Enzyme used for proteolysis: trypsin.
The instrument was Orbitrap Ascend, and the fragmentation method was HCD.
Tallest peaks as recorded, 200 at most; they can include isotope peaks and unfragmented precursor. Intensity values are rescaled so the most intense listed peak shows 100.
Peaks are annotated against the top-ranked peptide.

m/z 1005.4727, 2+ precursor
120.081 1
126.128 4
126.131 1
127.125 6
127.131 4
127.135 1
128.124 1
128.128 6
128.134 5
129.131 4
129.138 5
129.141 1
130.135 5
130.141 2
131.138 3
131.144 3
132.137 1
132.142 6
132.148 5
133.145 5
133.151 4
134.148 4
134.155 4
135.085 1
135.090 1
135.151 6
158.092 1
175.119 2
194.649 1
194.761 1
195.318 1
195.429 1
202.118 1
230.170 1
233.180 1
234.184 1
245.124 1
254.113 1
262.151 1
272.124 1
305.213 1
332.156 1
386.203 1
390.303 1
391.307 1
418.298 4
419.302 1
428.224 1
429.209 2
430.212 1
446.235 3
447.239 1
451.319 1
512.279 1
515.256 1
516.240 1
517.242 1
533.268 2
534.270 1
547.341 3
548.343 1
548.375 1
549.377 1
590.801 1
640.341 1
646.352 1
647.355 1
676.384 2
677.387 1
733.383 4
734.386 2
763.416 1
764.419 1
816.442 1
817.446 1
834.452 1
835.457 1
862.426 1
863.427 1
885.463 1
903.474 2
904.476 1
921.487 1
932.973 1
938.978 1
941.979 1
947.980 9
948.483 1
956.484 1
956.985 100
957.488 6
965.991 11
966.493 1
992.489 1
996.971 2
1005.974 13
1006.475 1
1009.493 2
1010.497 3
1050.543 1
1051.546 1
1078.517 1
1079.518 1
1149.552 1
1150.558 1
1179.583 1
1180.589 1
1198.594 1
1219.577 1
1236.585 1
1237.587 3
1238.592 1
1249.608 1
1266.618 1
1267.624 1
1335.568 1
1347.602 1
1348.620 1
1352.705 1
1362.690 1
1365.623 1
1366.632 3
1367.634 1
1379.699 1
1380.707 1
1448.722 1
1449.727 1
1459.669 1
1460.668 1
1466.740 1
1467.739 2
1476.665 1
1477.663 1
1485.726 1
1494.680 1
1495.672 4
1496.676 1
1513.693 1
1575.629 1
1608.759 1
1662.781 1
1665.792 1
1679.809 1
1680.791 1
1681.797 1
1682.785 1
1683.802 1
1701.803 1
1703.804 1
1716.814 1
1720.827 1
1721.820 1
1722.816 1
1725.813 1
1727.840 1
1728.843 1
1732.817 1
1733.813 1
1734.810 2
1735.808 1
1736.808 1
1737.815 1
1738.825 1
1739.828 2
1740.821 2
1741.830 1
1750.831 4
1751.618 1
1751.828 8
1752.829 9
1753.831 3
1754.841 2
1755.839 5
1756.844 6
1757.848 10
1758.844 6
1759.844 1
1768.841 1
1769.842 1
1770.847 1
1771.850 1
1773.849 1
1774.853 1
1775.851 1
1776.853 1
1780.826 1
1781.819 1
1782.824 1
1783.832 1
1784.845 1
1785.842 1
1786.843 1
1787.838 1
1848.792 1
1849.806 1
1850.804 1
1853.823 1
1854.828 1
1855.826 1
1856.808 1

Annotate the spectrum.
- tag reporter, 132.142
- tag reporter, 128.128
- tag reporter, 127.125
- tag reporter, 135.151
- tag reporter, 132.148
- tag reporter, 130.135
- tag reporter, 129.138
- tag reporter, 128.134
- tag reporter, 133.145
- tag reporter, 134.148
- tag reporter, 134.155
- tag reporter, 126.128
- tag reporter, 133.151
- tag reporter, 127.131
- b1, 418.298
- y7, 733.383
- tag reporter, 129.131
- tag reporter, 131.138
- tag reporter, 131.144
- y4, 446.235
- b2, 547.341
- tag reporter, 130.141
- y5, 533.268
- y7 iso1, 734.386
- y1, 175.119
- y9, 1009.493
- b3, 676.384
- b6-H3PO4, 903.474
- y4-NH3, 429.209
- cleaved tag, 305.213
- y12-H3PO4, 1236.585
- a1, 390.303
- b8-H3PO4 iso1, 1180.589
- b3 iso1, 677.387
- y14-H3PO4, 1494.680
- b4, 763.416
- y13-H3PO4, 1365.623
- b6-H3PO4 iso1, 904.476
- b8-H3PO4, 1179.583
- y4 iso1, 447.239
- y10-H3PO4 iso1, 1079.518
- b1 iso1, 419.302
- y5 iso1, 534.270
- y10-H3PO4, 1078.517
- y11-H3PO4 iso1, 1150.558
- b5, 834.452
- precursor-H3PO4^2, 956.484
- y8, 862.426
- b4 iso1, 764.419
- y11-H3PO4, 1149.552
- y2, 262.151
- y8 iso1, 863.427
- b5 iso1, 835.457
- b7-H3PO4, 1050.543
- b2 iso1, 548.343
- b7-H3PO4 iso1, 1051.546
- y6, 646.352
- y1-NH3, 158.092
- y4-NH3 iso1, 430.212
- b10-H3PO4, 1379.699
- y6 iso1, 647.355
- b9-H3PO4, 1266.618
- y4-H2O, 428.224
- imm. F, 120.081
- y2-NH3, 245.124
- b11-H3PO4, 1466.740
- y3-NH3, 332.156
- tag reporter, 132.137
- y5-H2O, 515.256
- a1 iso1, 391.307
- tag reporter, 126.131
- y14-NH3, 1575.629
- tag reporter, 129.141
- tag reporter, 128.124
- y5-NH3, 516.240
- b10-H2O iso1, 1460.668
- tag reporter, 127.135
- b10-H2O, 1459.669
- b5-H2O, 816.442

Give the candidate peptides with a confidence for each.
  [TMTpro]-LEESAS[Phospho]FESLSPSSR - fairly confident